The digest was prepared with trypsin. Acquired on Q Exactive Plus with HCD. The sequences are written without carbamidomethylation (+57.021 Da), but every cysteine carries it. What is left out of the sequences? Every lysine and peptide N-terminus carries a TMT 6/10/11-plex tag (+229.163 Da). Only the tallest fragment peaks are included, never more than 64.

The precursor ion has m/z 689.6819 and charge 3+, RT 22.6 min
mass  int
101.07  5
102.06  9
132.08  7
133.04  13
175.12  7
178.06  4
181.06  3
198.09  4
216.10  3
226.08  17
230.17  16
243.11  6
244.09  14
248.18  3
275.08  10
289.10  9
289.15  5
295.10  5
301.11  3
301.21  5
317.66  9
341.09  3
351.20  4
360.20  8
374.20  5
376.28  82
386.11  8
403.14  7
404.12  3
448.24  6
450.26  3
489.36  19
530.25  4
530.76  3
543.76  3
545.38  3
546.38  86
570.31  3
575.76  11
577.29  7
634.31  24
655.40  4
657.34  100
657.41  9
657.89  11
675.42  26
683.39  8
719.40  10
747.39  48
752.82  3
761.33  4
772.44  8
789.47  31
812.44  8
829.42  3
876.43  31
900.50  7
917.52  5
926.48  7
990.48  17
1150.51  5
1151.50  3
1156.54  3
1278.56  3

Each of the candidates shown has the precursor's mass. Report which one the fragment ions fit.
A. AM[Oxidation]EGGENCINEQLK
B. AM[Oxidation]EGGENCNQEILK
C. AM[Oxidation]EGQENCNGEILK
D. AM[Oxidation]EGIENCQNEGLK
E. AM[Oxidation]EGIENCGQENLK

D

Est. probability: 99%
Explained peaks:
ion	m/z
immonium Q	101.07
immonium E	102.06
immonium C(cam)	133.04
internal-EN-CO	216.10
internal-EN-H2O	226.08
tag ion	230.17
internal-QN	243.11
internal-EN	244.09
internal-NC	275.08
internal-CQ	289.10
internal-NEG	301.11
b1	301.21
y1	376.28
internal-ENC-H2O	386.11
internal-NCQ	403.14
internal-ENC	404.12
b2	448.24
y6-H2O++	450.26
y2	489.36
y7-NH3++	530.76
y3	546.38
b4-CH4SO	570.31
b3	577.29
b4	634.31
y4-H2O	657.41
y4	675.42
b5-CH4SO	683.39
a5	719.40
b5	747.39
y5-NH3	772.44
y5	789.47
b6-CH4SO	812.44
b6	876.43
y6-NH3	900.50
y6	917.52
b7-CH4SO	926.48
b7	990.48
b8	1150.51
b9	1278.56